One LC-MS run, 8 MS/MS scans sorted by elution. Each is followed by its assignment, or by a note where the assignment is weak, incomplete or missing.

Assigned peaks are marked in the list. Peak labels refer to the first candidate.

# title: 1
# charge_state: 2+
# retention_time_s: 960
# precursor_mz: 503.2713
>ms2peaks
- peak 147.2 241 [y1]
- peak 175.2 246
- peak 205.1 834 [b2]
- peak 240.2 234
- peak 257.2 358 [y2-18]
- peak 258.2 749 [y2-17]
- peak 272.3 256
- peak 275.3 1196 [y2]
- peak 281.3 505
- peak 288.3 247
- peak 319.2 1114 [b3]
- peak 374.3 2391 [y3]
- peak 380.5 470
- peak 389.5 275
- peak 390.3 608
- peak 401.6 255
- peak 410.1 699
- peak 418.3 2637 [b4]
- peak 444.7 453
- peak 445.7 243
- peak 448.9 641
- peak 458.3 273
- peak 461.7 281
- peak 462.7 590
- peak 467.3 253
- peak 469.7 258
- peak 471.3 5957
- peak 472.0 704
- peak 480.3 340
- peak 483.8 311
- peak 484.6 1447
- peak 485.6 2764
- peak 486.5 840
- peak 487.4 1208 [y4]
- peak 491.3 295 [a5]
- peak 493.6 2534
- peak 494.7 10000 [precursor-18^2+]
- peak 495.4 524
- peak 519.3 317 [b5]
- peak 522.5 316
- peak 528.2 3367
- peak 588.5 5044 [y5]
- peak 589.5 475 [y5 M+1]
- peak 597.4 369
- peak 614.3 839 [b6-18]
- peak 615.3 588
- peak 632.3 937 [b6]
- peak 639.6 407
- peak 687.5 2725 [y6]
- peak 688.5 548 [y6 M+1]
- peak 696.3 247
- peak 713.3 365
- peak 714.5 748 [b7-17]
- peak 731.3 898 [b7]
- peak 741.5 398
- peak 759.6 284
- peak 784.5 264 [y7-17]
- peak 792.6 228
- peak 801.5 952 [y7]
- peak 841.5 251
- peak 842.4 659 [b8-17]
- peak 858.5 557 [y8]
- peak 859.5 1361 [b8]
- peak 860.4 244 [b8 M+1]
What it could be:
1) M[Oxidation]GNVTIVQK, 99%
Calculated mass: 1004.5325 Da; Precursor error: -4.4 ppm; Explained intensity: 56%; Organism: Magallana gigas; Residues whose order the peaks leave open: none

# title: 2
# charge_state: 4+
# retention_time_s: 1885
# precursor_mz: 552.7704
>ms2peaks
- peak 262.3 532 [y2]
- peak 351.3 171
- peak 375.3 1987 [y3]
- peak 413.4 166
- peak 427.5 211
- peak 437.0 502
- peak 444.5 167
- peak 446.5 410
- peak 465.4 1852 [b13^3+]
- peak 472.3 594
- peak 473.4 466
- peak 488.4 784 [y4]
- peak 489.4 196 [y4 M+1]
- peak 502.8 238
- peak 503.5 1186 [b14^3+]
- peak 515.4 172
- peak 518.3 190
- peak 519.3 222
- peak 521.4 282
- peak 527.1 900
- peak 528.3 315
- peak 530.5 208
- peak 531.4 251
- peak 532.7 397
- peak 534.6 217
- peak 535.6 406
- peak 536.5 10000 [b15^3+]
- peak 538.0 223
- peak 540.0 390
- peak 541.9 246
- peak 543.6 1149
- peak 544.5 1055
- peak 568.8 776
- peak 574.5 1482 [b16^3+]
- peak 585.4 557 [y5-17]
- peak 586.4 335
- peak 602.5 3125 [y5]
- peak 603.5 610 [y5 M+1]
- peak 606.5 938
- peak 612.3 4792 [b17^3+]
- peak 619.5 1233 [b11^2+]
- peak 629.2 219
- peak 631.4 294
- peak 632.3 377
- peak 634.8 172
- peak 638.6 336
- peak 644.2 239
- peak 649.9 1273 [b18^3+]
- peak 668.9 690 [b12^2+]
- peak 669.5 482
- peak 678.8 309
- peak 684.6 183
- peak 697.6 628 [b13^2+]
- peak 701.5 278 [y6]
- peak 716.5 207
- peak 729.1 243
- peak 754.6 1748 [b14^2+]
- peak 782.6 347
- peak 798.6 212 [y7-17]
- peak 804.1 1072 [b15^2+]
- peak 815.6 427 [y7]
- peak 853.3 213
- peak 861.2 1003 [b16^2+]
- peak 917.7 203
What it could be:
1) M[Oxidation]VGHKPHGDDM[Oxidation]VGNVNILSR, 98%
Calculated mass: 2207.0576 Da; Precursor error: -2.3 ppm; Explained intensity: 70%; Organism: Magallana gigas; Residues whose order the peaks leave open: M1-M11, S19-R20

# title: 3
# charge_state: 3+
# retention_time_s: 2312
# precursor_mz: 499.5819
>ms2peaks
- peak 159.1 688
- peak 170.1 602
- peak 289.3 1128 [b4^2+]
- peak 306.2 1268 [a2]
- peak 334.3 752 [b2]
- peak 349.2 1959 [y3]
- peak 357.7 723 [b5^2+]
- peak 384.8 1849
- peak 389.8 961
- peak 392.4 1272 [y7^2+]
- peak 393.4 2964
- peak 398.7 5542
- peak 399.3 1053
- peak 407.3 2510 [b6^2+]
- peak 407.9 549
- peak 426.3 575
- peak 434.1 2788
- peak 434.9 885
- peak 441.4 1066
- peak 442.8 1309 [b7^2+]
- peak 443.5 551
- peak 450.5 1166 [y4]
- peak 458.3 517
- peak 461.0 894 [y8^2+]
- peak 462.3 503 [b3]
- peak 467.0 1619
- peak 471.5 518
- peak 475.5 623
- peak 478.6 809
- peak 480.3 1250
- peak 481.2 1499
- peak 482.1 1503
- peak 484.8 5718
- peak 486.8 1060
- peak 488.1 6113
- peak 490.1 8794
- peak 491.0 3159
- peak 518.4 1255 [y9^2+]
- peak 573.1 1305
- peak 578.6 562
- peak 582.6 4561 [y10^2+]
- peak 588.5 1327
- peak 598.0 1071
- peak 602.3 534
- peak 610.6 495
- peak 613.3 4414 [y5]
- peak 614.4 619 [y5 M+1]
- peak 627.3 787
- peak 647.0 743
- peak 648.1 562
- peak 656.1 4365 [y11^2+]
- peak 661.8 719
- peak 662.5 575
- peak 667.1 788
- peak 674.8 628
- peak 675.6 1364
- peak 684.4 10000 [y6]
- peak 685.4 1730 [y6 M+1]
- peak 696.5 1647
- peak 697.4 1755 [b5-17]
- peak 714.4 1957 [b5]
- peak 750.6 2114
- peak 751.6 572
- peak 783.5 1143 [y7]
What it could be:
1) WFKDHVAYTMAK, 99%
Calculated mass: 1495.7282 Da; Precursor error: -2.9 ppm; Explained intensity: 40%; Residues whose order the peaks leave open: M10-K12

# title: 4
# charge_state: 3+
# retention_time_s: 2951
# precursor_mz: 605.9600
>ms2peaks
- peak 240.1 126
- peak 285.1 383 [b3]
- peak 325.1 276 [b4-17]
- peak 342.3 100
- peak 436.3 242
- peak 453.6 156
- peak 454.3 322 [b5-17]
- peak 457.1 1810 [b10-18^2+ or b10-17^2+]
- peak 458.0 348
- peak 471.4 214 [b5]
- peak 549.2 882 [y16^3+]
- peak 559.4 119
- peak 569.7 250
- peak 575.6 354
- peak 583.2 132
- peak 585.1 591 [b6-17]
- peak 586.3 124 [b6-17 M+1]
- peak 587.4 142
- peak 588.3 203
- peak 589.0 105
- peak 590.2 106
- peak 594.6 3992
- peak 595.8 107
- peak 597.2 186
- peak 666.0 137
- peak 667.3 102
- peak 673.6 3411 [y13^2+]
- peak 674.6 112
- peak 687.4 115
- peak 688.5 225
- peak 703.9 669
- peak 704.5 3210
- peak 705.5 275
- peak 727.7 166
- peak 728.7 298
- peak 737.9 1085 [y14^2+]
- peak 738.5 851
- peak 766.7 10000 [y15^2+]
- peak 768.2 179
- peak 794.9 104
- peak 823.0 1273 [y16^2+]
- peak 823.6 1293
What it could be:
1) GNLGEMPSSGGDVFIHAK, 90%
Calculated mass: 1814.8621 Da; Precursor error: -2.2 ppm; Explained intensity: 59%; Residues whose order the peaks leave open: G1-N2, M6-K18

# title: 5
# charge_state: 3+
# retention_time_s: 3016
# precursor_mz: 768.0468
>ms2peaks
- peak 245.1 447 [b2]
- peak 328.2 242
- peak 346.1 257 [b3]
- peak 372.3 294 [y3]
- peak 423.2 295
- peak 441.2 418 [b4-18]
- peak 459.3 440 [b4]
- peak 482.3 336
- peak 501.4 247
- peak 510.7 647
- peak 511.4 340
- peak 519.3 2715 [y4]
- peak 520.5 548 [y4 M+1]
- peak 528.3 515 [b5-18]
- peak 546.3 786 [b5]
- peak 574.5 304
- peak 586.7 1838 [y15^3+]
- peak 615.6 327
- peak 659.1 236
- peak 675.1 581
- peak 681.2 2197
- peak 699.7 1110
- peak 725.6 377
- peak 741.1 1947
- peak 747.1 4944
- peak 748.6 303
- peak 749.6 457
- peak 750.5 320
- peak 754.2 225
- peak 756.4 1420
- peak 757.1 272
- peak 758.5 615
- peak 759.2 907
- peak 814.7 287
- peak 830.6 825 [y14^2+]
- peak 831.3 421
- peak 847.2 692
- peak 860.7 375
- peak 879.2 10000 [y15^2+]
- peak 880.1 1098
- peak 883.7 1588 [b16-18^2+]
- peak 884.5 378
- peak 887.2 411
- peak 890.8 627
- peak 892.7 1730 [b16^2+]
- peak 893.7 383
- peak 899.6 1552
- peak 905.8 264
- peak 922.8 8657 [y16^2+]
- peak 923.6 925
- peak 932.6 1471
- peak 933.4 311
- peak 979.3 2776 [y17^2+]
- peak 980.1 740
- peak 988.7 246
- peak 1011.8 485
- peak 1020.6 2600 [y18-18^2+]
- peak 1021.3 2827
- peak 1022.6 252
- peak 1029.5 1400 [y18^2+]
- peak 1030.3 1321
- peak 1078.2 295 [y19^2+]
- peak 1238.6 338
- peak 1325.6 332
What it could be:
1) M[Oxidation]PTLSPPPQSLM[Oxidation]KPMDFPQK, 55%
2) M[Oxidation]PTLSPPPQSLMKPM[Oxidation]DFPQK, 35%

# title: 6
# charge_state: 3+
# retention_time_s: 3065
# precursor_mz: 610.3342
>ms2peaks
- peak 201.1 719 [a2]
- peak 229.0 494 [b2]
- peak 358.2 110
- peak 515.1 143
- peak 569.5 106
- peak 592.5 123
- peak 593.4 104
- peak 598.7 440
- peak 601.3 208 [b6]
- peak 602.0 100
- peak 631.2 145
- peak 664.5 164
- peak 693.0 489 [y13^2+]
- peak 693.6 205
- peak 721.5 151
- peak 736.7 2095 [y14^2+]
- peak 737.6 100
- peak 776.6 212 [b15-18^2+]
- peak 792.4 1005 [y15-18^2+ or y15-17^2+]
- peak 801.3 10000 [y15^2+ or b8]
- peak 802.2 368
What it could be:
1) DIESGVTVSDKEPVILK, 90%
Calculated mass: 1827.9830 Da; Precursor error: -1.2 ppm; Explained intensity: 87%; Residues whose order the peaks leave open: D1-I2, G5-V6, T7-K17

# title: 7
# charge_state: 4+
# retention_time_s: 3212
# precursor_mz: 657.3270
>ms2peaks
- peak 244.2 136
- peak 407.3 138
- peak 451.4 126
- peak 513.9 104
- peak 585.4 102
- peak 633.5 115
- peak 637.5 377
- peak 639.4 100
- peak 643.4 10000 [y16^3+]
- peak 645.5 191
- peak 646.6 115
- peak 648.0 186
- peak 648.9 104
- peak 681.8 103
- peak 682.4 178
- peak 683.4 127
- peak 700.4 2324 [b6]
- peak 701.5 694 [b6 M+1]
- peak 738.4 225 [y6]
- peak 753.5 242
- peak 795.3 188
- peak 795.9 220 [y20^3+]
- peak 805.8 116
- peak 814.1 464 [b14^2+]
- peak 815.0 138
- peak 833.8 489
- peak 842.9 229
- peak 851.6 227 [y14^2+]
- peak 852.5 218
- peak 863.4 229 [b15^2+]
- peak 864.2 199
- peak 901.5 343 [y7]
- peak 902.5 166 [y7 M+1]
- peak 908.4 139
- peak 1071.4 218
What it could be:
1) KLEVDDPKELSEENVYDEIHPK, 90%
Calculated mass: 2625.2810 Da; Precursor error: -0.8 ppm; Explained intensity: 77%; Residues whose order the peaks leave open: K1-L2, E3-D6, P7-K8, E9-N14, D17-K22

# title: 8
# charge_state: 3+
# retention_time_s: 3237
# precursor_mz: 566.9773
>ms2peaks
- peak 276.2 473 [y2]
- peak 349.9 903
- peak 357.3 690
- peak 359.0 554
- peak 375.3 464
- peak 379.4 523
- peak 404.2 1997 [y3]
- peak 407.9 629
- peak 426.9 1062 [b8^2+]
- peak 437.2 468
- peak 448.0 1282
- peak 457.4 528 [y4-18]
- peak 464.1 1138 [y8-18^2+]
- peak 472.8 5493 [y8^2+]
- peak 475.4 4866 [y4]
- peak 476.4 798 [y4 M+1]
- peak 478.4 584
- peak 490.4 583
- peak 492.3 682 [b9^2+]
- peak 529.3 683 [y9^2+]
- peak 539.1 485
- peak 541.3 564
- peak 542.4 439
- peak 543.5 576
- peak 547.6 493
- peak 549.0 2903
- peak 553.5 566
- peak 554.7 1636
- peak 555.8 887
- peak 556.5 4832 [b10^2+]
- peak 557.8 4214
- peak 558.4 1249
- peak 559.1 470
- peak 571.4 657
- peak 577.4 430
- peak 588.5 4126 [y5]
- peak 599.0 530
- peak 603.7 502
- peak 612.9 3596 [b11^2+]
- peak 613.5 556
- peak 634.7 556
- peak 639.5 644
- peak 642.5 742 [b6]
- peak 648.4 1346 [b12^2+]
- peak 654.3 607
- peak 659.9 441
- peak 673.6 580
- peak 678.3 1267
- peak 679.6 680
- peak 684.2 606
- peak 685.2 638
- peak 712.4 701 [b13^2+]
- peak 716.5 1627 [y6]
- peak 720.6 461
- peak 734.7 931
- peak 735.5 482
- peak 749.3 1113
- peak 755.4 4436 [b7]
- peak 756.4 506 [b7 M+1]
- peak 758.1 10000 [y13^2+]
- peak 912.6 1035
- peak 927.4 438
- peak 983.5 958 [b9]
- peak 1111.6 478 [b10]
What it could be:
1) AIDDKVLPMQLAQTR, 99%
Calculated mass: 1697.9134 Da; Precursor error: -2.0 ppm; Explained intensity: 60%; Residues whose order the peaks leave open: A1-I2, D3-V6, T14-R15

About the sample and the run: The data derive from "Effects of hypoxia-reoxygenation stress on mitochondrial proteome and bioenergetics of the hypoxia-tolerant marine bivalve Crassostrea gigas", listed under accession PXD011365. Sample: Magallana gigas. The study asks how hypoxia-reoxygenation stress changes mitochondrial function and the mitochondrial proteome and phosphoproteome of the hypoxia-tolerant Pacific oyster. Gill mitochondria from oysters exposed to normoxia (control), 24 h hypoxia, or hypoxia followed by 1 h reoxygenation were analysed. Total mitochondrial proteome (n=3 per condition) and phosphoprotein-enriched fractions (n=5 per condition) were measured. Sample details: material: gill mitochondria. The protease used was trypsin. Peptide fragmentation: CID. The fragment scans are low resolution (about ±0.5 m/z).